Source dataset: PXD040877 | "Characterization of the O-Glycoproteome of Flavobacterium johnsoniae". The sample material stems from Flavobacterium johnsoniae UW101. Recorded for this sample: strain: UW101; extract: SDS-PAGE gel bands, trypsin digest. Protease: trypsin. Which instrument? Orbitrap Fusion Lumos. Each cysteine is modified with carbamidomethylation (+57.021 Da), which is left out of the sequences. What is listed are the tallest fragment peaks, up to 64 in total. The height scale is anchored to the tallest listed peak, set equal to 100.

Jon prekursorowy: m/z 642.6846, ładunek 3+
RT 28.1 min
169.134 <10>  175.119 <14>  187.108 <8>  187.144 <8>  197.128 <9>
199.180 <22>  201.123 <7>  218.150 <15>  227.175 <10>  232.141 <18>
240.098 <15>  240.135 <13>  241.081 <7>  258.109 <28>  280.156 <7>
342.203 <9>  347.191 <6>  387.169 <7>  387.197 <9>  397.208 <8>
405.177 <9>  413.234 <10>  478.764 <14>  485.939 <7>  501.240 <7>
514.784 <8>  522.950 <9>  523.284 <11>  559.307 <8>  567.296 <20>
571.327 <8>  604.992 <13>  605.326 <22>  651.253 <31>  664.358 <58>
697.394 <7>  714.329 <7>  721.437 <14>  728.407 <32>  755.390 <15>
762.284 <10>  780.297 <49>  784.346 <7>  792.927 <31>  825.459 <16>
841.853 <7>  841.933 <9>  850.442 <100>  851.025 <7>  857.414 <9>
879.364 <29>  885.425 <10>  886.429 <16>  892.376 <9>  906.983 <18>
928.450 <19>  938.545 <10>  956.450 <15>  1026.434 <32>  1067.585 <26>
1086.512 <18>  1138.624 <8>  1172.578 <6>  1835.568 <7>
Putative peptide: ILDEKGEILLAGDNNRR
Confidence in the match: confident, 99%
Alternatives: nothing close
Molecular formula: C81H140N26O28
Calculated mass: 1925.0330 Da
Mass error: -0.6 ppm
Bond coverage: 9 of 16
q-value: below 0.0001
From protein: Candidate beta-xylosidase/alpha-L-arabinofuranosidase Glycoside hydrolase family 43 (Fjoh_1998, A5FIE7)
Stretches of unproven order: G6-E7, L9-D13, N14-R16
Annotation: 850.44: y15++, 664.36: y12++, 728.41: y13++, 792.93: y14++, 199.18: a2, 605.33: y16+++ M+1, 567.30: y15+++, 906.98: y16++, 175.12: y1, 604.99: y16+++, 227.18: b2, 841.93: y15-NH3++, 342.20: b3, 514.78: y9++, 559.31: y4, 571.33: y10++, 280.16: y4++, 714.33: y6-NH3
Looks chimeric with: NRELLAQLEAK (2+), giving 218.15: y2, 347.19: y3, 825.46: b7, 938.55: b8, 1067.59: b9, 1138.62: b10